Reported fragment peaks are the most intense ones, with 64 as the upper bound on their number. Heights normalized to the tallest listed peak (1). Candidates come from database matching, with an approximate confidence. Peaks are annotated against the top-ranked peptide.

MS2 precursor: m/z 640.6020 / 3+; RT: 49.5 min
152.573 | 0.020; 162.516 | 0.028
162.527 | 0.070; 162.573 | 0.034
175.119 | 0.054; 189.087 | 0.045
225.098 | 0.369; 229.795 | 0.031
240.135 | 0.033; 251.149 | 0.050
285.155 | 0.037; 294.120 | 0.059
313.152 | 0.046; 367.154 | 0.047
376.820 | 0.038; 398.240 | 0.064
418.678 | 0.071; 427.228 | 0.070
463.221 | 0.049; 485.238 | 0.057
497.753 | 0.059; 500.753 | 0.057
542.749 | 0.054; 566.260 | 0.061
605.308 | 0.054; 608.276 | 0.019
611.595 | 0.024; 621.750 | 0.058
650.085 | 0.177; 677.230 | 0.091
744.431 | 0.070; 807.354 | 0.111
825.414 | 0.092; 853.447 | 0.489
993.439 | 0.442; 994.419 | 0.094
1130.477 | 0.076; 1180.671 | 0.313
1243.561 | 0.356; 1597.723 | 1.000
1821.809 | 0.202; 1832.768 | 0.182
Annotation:
463.22: y5
807.35: y8
993.44: y9
1130.48: y10
1243.56: y11
1832.77: y16
611.60: y16^3
225.10: b2
677.23: b6
621.75: b10^2
1597.72: y15-H3PO4
294.12: b3-H3PO4
251.15: internal IH
First choice: SHS(+79.97)LGDIHWEQSGSGDK
Match confidence: 0.95
Calculated mass: 1918.7847 Da | Explained intensity: 54% | Order not shown by the fragments: S3-D6, Q11-S12, G13-K17

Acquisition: The sample material stems from Carassius carassius. Sample details: material: brain; extract: phosphopeptides (TiO2 enrichment). The protein sample was treated with trypsin for digestion. Tandem mass spectra were obtained on Q Exactive.